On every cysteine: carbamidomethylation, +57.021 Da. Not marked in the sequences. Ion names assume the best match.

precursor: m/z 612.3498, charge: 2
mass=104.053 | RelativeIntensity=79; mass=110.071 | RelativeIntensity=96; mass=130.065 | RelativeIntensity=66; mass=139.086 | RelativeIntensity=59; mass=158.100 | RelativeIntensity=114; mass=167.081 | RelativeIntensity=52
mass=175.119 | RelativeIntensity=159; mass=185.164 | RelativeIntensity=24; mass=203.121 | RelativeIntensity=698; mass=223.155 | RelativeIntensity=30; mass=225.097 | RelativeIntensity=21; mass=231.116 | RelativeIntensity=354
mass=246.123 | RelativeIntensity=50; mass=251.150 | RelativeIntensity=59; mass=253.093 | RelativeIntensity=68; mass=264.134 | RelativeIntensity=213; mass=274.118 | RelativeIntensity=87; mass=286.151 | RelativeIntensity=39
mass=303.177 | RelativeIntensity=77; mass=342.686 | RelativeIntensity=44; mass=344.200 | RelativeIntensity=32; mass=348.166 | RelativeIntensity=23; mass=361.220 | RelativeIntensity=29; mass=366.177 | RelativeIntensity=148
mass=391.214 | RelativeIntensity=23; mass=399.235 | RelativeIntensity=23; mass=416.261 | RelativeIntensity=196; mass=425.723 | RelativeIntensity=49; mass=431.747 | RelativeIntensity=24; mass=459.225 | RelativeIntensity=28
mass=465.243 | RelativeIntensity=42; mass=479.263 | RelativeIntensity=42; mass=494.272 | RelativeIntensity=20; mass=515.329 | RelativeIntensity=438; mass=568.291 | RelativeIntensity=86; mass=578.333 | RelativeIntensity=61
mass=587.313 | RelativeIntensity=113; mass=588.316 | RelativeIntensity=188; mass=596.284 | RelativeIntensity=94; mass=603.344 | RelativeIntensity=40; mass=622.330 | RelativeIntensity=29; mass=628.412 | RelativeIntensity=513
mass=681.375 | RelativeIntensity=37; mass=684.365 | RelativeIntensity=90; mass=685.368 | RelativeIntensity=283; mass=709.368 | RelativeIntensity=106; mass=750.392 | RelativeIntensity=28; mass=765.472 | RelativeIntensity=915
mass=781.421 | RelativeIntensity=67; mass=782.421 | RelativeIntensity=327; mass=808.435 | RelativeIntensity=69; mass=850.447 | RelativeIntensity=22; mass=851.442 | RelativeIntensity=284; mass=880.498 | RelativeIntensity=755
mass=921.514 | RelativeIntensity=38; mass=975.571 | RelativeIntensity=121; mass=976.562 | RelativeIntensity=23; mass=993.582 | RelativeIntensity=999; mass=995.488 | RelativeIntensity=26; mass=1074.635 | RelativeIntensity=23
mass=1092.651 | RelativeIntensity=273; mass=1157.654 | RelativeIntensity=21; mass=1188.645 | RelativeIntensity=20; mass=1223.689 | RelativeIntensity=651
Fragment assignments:
* 175.119 = y1
* 303.177 = y2
* 416.261 = y3
* 515.329 = y4
* 628.412 = y5
* 765.472 = y6
* 880.498 = y7
* 993.582 = y8
* 1092.651 = y9
* 231.116 = b2
* 344.200 = b3
* 459.225 = b4
* 596.284 = b5
* 709.368 = b6
* 808.435 = b7
* 921.514 = b8
* 286.151 = y2-17
* 399.235 = y3-17
* 431.747 = y7-18(2+)
* 975.571 = y8-18
* 976.562 = y8-17
* 1074.635 = y9-18
* 203.121 = a2
* 568.291 = a5
* 681.375 = a6
* 603.344 = p-18(2+)
* 1223.689 = p
* 223.155 = int HL-28
* 225.097 = int DH-28
* 251.150 = int HL
* 253.093 = int DH
* 366.177 = int LDH
* 465.243 = int VLDH
* 479.263 = int LDHL
* 104.053 = M immonium
* 110.071 = H immonium
Match: MVLDHLVIQR (prob. 0.99)
Formula: C54H94N16O14S
Calculated monoisotopic mass: 1222.6856 Da
Mass error: -0.5 ppm
Matched intensity: 75%
Bond coverage: 9 of 9
Neutral mass: 1222.685 Da

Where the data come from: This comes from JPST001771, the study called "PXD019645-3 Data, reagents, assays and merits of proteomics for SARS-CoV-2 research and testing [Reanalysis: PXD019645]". The sample: material: cells. Proteolytic enzyme: trypsin. The data come from Orbitrap Fusion Lumos.